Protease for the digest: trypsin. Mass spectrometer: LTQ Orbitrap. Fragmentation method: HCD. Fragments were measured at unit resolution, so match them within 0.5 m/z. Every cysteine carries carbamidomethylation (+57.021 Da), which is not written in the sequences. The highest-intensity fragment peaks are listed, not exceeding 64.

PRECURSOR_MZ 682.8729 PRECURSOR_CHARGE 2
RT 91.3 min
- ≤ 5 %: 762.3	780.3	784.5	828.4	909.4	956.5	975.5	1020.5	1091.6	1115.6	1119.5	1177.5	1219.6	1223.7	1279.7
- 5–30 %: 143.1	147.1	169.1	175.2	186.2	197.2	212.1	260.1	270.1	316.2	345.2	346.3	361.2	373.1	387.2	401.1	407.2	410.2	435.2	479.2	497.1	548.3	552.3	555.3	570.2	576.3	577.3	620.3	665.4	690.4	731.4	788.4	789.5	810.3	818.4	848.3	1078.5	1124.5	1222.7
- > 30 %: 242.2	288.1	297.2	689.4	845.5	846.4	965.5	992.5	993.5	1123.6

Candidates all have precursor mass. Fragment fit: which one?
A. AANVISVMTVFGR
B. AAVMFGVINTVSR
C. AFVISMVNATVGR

Select B (AAVMFGVINTVSR). The b and y ion matches total 3 for A, 14 for B and 1 for C.

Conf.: firm, 99%
Matched peaks: 175.2 (y1), 361.2 (y3), 576.3 (y5), 689.4 (y6), 788.4 (y7), 845.5 (y8), 992.5 (y9), 497.1 (y9²⁺), 1123.6 (y10), 1222.7 (y11), 143.1 (b2), 242.2 (b3), 373.1 (b4), 789.5 (b8), 828.4 (y8-NH3), 975.5 (y9-NH3), 345.2 (a4 or y6²⁺), 690.4 (y6 isotope), 846.4 (y8 isotope), 993.5 (y9 isotope), 1124.5 (y10 isotope), 1223.7 (y11 isotope)